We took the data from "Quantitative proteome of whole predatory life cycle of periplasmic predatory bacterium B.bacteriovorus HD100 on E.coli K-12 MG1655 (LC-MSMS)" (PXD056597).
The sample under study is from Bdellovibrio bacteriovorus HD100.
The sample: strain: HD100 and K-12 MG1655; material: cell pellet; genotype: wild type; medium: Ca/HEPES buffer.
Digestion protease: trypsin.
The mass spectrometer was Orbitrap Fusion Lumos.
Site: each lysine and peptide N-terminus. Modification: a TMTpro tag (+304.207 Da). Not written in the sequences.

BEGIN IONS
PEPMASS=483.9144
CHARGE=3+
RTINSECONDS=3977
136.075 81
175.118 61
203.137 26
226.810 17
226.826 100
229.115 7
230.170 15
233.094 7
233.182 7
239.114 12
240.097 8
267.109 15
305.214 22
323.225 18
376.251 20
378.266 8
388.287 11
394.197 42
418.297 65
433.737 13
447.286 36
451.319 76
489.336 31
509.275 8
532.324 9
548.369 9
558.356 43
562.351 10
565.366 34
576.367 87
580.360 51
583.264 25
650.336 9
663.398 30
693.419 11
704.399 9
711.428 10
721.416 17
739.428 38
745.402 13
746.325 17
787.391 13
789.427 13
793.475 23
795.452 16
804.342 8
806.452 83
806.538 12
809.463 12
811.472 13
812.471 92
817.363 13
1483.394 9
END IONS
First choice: AAWAYYNMR
Match confidence: 0.99
Modified residues: only the fixed ones; Chemical formula: C61[13C]7H97N15[15N]2O16S; Intensity explained: 20%; Backbone bonds with an ion: 6 of 8; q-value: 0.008; Residues whose order the peaks leave open: Y6-M8
Fragment annotation: imm. Y = 136.075, y1 = 175.118, tag ion = 305.214, b1 = 376.251, b2 = 447.286, y4 = 583.264, b4 = 704.399, y5 = 746.325, y6 = 817.363